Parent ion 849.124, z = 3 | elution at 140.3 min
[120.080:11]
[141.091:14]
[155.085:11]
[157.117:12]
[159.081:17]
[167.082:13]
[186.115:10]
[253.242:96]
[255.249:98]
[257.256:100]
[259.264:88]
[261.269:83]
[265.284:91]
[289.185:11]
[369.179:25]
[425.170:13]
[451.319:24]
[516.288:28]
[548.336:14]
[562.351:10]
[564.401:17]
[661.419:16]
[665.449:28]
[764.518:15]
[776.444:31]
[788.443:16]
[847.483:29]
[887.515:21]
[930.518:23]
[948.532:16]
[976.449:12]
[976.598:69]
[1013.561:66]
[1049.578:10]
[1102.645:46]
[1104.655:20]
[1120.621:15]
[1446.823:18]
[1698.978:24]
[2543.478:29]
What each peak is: y(9)+ (976.449) | b(5)+ (788.443) | b(6)+ (887.515)
Possible identities:
- (tmtpro)-LPSDAVLQQVTLSYGGPENPR | possible
Neutral mass: 2544.350 Da

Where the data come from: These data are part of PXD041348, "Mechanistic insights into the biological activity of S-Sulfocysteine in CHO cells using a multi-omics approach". Species of origin: Cricetulus griseus. Conditions of this sample: run type: fraction series; strain: CHO-K1 GS; material: cells; extract: tryptic peptides, high pH reversed-phase fraction; fraction: fraction 3. The proteins underwent trypsin digestion. Run on timsTOF Pro.